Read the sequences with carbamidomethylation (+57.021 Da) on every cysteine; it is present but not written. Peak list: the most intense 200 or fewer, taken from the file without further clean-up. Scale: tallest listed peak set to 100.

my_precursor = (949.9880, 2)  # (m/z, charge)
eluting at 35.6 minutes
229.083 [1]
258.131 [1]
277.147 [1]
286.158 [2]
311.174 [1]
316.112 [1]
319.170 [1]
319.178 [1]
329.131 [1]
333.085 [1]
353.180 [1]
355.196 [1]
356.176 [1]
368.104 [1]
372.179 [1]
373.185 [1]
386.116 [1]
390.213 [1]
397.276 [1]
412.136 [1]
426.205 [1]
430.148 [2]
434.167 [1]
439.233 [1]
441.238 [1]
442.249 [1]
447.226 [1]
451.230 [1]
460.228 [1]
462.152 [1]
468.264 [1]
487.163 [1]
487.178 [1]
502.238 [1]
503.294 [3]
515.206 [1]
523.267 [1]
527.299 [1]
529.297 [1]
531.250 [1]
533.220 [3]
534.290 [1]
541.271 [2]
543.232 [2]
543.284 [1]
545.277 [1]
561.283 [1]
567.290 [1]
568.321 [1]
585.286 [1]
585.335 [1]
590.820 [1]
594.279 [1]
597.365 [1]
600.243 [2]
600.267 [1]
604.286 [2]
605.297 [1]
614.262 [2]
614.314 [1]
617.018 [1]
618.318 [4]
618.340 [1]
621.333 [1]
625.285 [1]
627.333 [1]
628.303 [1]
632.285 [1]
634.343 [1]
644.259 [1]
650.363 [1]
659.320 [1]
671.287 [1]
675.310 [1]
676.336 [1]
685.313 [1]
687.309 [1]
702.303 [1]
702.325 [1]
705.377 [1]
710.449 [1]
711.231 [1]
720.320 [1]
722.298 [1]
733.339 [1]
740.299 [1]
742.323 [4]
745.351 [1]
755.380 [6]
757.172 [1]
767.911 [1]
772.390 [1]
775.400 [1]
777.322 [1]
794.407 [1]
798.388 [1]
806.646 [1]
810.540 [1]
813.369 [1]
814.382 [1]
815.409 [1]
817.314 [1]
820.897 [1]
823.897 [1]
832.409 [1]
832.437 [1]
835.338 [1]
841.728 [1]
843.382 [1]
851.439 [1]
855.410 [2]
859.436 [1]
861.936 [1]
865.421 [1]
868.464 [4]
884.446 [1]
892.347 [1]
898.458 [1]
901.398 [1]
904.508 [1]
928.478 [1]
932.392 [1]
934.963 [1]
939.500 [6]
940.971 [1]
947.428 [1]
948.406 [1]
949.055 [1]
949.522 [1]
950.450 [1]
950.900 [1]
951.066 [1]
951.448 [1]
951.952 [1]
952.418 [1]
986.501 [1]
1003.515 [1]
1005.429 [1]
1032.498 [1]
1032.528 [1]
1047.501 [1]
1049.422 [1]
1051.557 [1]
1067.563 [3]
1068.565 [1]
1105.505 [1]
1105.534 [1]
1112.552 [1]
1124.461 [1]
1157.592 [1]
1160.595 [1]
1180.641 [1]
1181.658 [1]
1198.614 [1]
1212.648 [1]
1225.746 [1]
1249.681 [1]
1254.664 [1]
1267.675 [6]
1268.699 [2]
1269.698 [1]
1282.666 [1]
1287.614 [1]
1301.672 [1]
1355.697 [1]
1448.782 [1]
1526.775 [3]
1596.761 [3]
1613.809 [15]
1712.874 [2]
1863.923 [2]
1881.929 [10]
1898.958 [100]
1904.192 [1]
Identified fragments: y3 = 319.17, y5 = 503.29, y6 = 618.32, y7 = 755.38, y8 = 868.46, y9 = 939.50, y10 = 1067.56, y10²⁺ = 534.29, y11 = 1180.64, y11²⁺ = 590.82, y12 = 1267.68, y12²⁺ = 634.34, y14 = 1526.78, y15 = 1613.81, y16 = 1712.87, b2 = 286.16, b3 = 373.19, b4 = 533.22, b5 = 632.29, b7 = 832.41, y8-NH3 = 851.44, b4-H2O = 515.21, p-H2O²⁺ = 940.97, p = 1898.96, int. SCVS = 434.17, y10+i = 1068.57
Rank 1: WVSCVSLQALHDALSGR - 99%
Elemental formula: C82H131N25O25S
Monoisotopic mass: 1897.9469 Da
Error: +7.7 ppm
Bonds covered: 13 of 16
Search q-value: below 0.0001
Source protein: Protein argonaute-2 (Ago2, Q8CJG0)
Residues: 135-151
Protein's organism: Mus musculus

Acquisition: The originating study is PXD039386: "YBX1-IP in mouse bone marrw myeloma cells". Organism of origin: Mus musculus. Sample conditions: material: bone marrow myeloma cells; treatment: immunoprecipitation with anti-YBX1 antibody; extract: YBX1 immunoprecipitate, in-gel trypsin digest. enzyme=trypsin. Mass spectrometer: Q Exactive HF. Fragmentation method: CID.